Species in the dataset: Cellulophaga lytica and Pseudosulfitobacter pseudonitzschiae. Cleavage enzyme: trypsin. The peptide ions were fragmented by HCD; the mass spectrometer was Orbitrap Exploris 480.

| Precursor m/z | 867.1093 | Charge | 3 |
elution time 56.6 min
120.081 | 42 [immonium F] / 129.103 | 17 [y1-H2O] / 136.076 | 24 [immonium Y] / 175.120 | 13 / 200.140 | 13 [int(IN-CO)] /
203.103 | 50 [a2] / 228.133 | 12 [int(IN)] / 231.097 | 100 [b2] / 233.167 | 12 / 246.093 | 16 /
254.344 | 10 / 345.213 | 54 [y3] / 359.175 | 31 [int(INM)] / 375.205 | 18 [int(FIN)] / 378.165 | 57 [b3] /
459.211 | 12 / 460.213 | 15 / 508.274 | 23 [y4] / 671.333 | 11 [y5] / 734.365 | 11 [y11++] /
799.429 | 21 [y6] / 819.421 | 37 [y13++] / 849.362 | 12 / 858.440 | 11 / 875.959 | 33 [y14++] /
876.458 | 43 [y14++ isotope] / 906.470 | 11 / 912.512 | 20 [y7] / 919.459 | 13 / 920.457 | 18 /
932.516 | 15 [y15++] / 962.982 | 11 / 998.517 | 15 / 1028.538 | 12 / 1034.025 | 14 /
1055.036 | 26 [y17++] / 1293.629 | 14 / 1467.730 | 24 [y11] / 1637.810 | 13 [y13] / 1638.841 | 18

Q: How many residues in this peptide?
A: Peptide length = 21 residues.

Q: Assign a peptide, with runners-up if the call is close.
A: TEFINMLLGLYDNYIKYYPTK
Conf.: almost certain, 99%
Competing matches: n/a